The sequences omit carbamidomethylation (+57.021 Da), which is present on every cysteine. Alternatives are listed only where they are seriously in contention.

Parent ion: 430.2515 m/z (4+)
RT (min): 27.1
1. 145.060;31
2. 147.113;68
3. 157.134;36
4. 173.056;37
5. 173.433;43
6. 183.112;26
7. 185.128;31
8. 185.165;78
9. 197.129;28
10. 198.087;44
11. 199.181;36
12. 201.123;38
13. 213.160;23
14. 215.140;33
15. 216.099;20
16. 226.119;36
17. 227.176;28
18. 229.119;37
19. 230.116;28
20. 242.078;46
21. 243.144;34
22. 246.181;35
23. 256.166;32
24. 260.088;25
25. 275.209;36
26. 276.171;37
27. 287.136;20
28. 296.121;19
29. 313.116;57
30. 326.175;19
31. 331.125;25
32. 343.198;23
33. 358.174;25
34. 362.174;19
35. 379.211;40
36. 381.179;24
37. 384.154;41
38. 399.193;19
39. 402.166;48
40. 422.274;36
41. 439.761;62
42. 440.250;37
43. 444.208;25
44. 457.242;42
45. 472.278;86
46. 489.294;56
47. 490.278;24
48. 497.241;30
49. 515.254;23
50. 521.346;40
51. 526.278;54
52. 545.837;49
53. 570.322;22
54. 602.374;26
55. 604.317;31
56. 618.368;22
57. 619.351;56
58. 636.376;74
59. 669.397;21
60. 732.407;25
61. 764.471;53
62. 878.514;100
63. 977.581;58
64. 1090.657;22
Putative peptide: LDGSAALLVNKDVFKK
How sure: 99%
Alternative assignments: nothing close
Calculated mass: 1716.9774 Da
Explained intensity: 52%
Bonds covered: 12 of 15
Protein: ABC transporter, solute-binding protein (HMPREF0397_0709, D5RBX4)
Location: 135-150
Organism: Fusobacterium nucleatum
Fragment annotation:
147.113  y1
275.209  y2
422.274  y3
521.346  y4
636.376  y5
764.471  y6
878.514  y7
439.761  y7^2+
977.581  y8
489.294  y8^2+
1090.657  y9
545.837  y9^2+
602.374  y10^2+
229.119  b2
444.208  b5
515.254  b6
618.368  y5-H2O
619.351  y5-NH3
497.241  b6-H2O
201.123  a2
198.087  internal-GSA-H2O
216.099  internal-GSA
230.116  internal-SAA
242.078  internal-DGS-H2O
256.166  internal-AAL
260.088  internal-DGS
287.136  internal-GSAA
331.125  internal-DGSA
343.198  internal-KDV
358.174  internal-NKD
362.174  internal-DVF
457.242  internal-VNKD

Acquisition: Sample species: Fusobacterium nucleatum subsp. nucleatum ATCC 23726. Experimental condition: strain: ATCC 23726. Peptides were generated by digestion with trypsin. Mass spectrometer Orbitrap Fusion, fragmentation HCD.